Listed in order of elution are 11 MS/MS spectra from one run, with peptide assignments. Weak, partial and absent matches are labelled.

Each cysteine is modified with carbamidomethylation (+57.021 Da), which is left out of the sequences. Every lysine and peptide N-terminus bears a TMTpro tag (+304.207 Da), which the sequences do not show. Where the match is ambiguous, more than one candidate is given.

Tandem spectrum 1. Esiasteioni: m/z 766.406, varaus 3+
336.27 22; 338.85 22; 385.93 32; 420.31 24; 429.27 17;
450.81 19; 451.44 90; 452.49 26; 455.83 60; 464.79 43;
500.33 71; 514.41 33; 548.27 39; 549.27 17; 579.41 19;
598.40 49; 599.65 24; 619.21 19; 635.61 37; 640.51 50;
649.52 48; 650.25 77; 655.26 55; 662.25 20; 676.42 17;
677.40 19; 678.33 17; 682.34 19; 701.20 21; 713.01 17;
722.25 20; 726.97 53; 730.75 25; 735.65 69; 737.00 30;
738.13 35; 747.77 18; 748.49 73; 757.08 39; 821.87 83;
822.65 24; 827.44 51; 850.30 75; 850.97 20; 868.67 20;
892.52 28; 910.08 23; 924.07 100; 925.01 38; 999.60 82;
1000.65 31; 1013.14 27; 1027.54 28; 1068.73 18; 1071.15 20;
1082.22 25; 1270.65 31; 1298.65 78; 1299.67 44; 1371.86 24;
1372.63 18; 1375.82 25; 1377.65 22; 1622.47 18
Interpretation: THQVSAAPTSS(fo)AGDGFK
Confidence in the match: 55%
Alternatives: THQVSAAPTS(fo)SAGDGFK, probability 25%; THQVSAAPT(fo)SSAGDGFK, probability 5%
Taxon: Mus musculus
Peaks accounted for (top candidate): b3++ (336.27) | b4++ or y4++ (385.93) | b5++ (429.27) | y1 (451.44) | y1 isotope (452.49) | b6++ (464.79) | b7++ (500.33) | y2 (598.40) | b9++ (599.65) | y10++ (650.25) | y3 (655.26) | y11-H2O++ (676.42) | b12-H2O++ (726.97) | b12++ (735.65) | b14++ (821.87) | y5 (827.44) | b15++ (850.30) | b16++ (924.07) | b7 (999.60) | b7 isotope (1000.65) | y10 (1298.65) | y10 isotope (1299.67)

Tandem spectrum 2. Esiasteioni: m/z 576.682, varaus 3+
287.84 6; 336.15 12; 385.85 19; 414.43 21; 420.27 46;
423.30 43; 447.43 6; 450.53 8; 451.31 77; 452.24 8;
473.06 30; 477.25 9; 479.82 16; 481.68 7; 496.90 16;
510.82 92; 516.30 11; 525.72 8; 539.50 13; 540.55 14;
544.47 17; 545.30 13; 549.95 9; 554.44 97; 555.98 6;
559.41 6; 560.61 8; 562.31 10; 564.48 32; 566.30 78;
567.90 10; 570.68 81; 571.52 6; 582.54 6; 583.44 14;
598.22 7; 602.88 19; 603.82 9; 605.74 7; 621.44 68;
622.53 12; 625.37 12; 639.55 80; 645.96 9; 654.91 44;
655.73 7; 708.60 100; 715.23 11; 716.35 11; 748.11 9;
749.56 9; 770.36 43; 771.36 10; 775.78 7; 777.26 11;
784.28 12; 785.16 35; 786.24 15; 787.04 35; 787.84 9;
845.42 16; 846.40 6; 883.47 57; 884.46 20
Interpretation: N(deam)GPPVIHSGIK
Confidence in the match: 99%
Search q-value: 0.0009
Taxon: Mus musculus
Residues the ladder does not order: P3-V5
Peaks accounted for: b5++ or y8+++ (385.85) | b1 (420.27) | y5++ (423.30) | y1 (451.31) | y1 isotope (452.24) | b2 (477.25) | y6++ (479.82) | b7++ (510.82) | b8++ (554.44) | y2 (564.48) | parent-H2O+++ (570.68) | y3 (621.44) | y3 isotope (622.53) | b10++ (639.55) | y10++ (654.91) | y4 (708.60) | b5 (770.36) | b5 isotope (771.36) | y5 (845.42) | y5 isotope (846.40) | b6 (883.47) | b6 isotope (884.46)

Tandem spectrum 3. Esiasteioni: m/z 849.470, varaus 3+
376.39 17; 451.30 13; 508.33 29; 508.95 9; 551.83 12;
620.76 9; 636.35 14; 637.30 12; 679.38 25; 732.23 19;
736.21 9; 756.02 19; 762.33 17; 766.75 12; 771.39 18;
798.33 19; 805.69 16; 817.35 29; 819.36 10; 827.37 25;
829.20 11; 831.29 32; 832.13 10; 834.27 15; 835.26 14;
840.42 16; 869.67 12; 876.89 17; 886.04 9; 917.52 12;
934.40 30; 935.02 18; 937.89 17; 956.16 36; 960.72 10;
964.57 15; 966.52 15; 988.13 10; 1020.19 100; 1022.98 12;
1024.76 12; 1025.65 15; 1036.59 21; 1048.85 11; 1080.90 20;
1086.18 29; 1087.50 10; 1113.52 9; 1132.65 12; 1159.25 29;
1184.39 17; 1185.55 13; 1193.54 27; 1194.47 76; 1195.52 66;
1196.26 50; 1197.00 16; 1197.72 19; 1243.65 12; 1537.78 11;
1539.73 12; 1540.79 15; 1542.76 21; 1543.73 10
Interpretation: AFLSSPEHVNRPIN(deam)GNGK
Confidence in the match: 80%
Alternatives: AFLSSPEHVNRPINGN(deam)GK, probability 10%
Peaks accounted for (top candidate): b1 (376.39) | y1 (451.30) | y2 (508.33) | b3 (636.35) | y4 (679.38) | y11++ (756.02) | b13++ (876.89) | b14++ (934.40) | y15++ (956.16) | b16++ (1020.19) | b7 (1036.59) | b17++ (1048.85) | y17++ (1086.18) | b11 (1542.76) | b11 isotope (1543.73)

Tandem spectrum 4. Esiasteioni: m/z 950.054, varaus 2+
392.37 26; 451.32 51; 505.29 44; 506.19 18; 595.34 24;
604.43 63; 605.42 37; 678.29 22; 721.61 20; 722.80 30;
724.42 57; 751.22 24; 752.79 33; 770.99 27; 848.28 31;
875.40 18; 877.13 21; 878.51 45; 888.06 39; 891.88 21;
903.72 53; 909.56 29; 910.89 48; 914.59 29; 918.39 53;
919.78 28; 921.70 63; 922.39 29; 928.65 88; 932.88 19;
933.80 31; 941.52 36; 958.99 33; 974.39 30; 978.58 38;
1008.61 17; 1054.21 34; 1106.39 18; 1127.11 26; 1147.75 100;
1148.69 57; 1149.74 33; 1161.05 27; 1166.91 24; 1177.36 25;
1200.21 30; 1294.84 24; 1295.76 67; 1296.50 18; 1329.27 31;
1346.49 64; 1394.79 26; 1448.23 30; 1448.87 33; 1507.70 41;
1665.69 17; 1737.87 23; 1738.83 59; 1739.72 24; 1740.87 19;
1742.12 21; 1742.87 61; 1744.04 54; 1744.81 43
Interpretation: SLVFPEAENRK selected as M+1
Confidence in the match: 99%
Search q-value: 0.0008
Taxon: Mus musculus
Residues the ladder does not order: P5-E6, A7-E8, N9-R10
Peaks accounted for: b1 (392.37) | y1 (451.32) | b2 (505.29) | b2 isotope (506.19) | b3 (604.43) | y3 (721.61) | b10++ (724.42) | b4 (751.22) | y5 (921.70) | y7 (1147.75) | y7 isotope (1148.69) | y8 (1294.84)

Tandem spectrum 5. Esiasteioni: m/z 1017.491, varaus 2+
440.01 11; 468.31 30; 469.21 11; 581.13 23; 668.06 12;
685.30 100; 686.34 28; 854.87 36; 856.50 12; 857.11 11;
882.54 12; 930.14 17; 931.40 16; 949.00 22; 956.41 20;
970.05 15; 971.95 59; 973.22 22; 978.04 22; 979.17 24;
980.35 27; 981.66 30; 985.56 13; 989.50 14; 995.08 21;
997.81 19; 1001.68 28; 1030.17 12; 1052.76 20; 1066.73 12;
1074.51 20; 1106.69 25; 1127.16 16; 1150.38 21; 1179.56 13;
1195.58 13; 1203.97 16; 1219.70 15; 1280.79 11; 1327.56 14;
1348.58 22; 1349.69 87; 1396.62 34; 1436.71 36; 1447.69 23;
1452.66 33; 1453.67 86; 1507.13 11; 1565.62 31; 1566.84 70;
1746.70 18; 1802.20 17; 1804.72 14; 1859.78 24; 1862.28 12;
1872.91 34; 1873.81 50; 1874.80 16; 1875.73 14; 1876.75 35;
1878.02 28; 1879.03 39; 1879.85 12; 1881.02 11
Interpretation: YIGGCCGFEPYHIR selected as M+1
Confidence in the match: 50%
Peaks accounted for: b1 (468.31) | b1 isotope (469.21) | b2 (581.13) | y5 (685.30) | y5 isotope (686.34) | b13++ (930.14) | b8 (1219.70) | b9 (1348.58) | y12 (1452.66) | y13 (1565.62)

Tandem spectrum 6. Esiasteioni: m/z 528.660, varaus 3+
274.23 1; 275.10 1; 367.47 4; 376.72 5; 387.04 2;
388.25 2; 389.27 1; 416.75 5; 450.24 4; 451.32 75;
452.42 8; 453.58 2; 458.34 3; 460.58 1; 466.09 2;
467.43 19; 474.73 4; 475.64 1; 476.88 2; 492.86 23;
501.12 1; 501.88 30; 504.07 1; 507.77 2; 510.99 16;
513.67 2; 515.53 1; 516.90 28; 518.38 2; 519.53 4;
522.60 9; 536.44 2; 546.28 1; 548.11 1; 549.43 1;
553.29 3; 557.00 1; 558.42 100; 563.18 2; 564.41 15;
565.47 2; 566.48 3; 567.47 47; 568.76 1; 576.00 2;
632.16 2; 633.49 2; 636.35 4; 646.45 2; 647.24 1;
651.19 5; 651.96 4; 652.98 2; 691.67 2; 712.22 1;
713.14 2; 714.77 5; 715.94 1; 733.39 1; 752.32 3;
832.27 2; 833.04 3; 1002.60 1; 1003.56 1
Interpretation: YPAPVTSLK
Confidence in the match: 99%
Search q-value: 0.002
Taxon: Mus musculus
Residues the ladder does not order: Y1-A3, P4-V5
Peaks accounted for: y4++ (376.72) | b5++ (416.75) | y1 (451.32) | y1 isotope (452.42) | b6-H2O++ (458.34) | b6++ (467.43) | y6++ (474.73) | b7-H2O++ (501.88) | b7++ (510.99) | parent-H2O+++ (522.60) | b8-H2O++ (558.42) | y2 (564.41) | y2 isotope (565.47) | b8++ (567.47) | b3 (636.35)

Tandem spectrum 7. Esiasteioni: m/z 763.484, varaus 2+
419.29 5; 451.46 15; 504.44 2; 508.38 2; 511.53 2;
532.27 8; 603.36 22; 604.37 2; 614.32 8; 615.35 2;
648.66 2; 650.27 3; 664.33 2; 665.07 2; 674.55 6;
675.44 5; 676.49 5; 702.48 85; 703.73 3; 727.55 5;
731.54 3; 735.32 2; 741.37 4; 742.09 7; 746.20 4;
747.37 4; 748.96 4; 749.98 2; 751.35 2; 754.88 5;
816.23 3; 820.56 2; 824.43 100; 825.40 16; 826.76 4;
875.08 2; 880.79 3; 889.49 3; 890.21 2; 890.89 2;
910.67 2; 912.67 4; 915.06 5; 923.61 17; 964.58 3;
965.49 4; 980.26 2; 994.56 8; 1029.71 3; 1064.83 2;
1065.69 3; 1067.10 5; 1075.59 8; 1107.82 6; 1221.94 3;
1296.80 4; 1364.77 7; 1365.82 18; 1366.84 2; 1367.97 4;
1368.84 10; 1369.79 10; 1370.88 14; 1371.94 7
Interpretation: NLAVPLYK
Confidence in the match: 99%
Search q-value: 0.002
Taxon: Mus musculus
Residues the ladder does not order: none
Peaks accounted for: b1 (419.29) | y1 (451.46) | a2 (504.44) | b2 (532.27) | b3 (603.36) | b3 isotope (604.37) | y2 (614.32) | y2 isotope (615.35) | b4 (702.48) | y3 (727.55) | y4 (824.43) | y4 isotope (825.40) | b6 (912.67) | y5 (923.61) | y6 (994.56) | b7 (1075.59) | y7 (1107.82)

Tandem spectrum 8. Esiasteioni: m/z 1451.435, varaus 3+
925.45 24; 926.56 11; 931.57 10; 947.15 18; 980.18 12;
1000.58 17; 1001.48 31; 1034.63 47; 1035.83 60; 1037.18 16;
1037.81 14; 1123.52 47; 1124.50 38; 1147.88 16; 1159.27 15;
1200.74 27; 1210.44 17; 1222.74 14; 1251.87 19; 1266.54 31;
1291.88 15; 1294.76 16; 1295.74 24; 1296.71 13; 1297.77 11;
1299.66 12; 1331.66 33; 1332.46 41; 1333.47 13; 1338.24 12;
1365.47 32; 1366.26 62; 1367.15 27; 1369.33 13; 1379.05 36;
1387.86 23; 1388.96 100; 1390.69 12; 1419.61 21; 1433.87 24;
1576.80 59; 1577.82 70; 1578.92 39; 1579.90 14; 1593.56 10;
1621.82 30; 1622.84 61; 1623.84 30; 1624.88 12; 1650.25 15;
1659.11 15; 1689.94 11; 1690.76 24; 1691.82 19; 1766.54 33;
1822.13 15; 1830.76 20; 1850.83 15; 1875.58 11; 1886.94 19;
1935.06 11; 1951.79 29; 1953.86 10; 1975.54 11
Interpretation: VISHAISEHVEDAGVHSGDATLMLPTQTISQGAIEK selected as M+2
Confidence in the match: 45%
Alternatives: VISHAISEHVEDAGVHSGDATLMLPTQTISQ(deam)GAIEK selected as M+1, probability 10%
Peaks accounted for (top candidate): b6 (925.45) | b6 isotope (926.56) | y6-H2O (931.57) | b17++ (1037.18) | b19++ or b8-H2O (1123.52) | y21++ (1251.87) | b23++ (1331.66) | y24++ (1365.47) | b24++ (1387.86) | y12 (1576.80) | y12 isotope (1577.82) | b12 (1621.82) | y13 (1689.94)

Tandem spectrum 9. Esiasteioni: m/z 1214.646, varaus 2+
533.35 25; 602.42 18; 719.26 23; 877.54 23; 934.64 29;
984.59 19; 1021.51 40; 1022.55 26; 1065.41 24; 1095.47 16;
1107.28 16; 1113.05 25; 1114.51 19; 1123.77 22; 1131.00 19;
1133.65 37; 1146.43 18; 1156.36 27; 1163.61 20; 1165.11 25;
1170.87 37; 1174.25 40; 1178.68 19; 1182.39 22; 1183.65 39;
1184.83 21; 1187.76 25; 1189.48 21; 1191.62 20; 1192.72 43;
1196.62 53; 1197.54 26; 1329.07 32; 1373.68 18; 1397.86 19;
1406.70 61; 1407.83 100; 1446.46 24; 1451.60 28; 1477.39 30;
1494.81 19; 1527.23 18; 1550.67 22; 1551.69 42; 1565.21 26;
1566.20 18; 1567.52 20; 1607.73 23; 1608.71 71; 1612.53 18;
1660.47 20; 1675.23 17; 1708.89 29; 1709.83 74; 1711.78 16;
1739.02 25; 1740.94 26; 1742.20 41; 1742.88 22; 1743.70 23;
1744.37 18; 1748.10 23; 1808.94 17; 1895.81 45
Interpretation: VESVTGGSPLTNQYYLAAPR selected as M+1
Confidence in the match: 75%
Alternatives: VESVTGGSPLTN(deam)QYYLAAPR, probability 5%; VESVTGGSPLTNQ(deam)YYLAAPR, probability 5%
Taxon: Mus musculus
Peaks accounted for (top candidate): b2 (533.35) | b3-H2O (602.42) | b4 (719.26) | b6 (877.54) | b7 (934.64) | b8 (1021.51) | b8 isotope (1022.55) | y9 (1095.47) | y10-H2O (1178.68) | y10 (1196.62) | y10 isotope (1197.54) | y12 (1406.70) | y14 (1550.67) | y15 (1607.73) | y16 (1708.89)

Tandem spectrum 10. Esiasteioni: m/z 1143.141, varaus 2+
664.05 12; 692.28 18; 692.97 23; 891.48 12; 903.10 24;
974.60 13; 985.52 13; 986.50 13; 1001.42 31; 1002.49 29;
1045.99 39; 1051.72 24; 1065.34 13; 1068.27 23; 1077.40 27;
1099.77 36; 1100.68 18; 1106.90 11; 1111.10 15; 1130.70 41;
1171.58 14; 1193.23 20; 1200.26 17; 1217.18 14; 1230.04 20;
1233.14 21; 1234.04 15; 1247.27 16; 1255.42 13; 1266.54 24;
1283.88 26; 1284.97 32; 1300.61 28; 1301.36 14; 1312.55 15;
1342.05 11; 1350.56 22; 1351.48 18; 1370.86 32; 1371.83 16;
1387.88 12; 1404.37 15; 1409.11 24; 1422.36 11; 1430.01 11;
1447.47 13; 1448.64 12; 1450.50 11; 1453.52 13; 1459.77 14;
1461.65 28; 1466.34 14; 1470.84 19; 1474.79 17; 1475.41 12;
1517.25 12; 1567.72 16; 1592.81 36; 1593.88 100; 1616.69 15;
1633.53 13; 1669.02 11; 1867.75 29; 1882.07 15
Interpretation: LCNPPVN(deam)AISPTVITEVR
Confidence in the match: 20%
Alternatives: LCNPPVNAISPTVITEVR selected as M+1, probability 10%
Peaks accounted for (top candidate): b3 (692.28) | b6 (985.52) | y9 (1001.42) | b8 (1171.58) | b9-H2O (1266.54) | y12 (1300.61) | y15 (1593.88) | y17 (1867.75)

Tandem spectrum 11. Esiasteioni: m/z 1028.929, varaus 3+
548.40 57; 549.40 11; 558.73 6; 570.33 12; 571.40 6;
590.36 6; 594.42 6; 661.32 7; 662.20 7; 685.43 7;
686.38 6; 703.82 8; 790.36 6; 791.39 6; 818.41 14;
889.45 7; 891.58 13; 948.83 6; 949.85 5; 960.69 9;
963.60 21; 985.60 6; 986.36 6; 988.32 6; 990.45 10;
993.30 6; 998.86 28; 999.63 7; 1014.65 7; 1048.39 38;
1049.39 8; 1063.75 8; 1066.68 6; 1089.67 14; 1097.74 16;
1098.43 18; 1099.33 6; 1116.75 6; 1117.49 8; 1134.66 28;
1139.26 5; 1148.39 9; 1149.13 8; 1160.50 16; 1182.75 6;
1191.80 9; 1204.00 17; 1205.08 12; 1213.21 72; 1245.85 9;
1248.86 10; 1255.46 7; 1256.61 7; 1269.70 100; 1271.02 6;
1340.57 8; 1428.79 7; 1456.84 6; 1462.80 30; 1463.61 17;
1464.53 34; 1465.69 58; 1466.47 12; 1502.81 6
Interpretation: TALLDAAGVASLLTTAEAVVTEIPK and a sodium ion in place of a proton (+21.982 Da), position not fixed by the fragments
Confidence in the match: 90%
Taxon: Mus musculus
Peaks accounted for: y2 (548.40) | y2 isotope (549.40) | b3 (590.36) | y3 (661.32) | y4 (790.36) | b5 (818.41) | b6 (889.45) | y5 (891.58) | b7 (960.69) | y6 (990.45) | b18++ (998.86) | b19++ (1048.39) | y7 (1089.67) | b20++ (1097.74) | y19++ or b9-H2O (1098.43) | b9 (1116.75) | b21-H2O++ (1139.26) | b21++ (1148.39) | y8 (1160.50) | y21++ (1191.80) | b11-H2O (1256.61) | b23++ (1269.70) | y11-H2O (1465.69)

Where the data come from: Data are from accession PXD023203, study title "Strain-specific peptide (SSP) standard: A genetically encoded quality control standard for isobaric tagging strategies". Biological source: Mus musculus. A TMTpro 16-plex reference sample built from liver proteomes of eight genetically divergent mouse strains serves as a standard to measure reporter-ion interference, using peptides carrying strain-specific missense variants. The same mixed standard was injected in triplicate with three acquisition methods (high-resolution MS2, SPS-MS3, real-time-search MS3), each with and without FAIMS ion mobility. Recorded for this sample: material: liver; mixed channels: liver from 8 mouse strains (129S1/SvImJ, A/J, C57BL/6J, CAST/EiJ, NOD/ShiLtJ, NZO/HlLtJ, PWK/PhJ, WSB/EiJ). The digesting enzyme was trypsin. Acquired on Orbitrap Eclipse with CID. Low-resolution MS/MS; allow 0.5 m/z on fragment masses.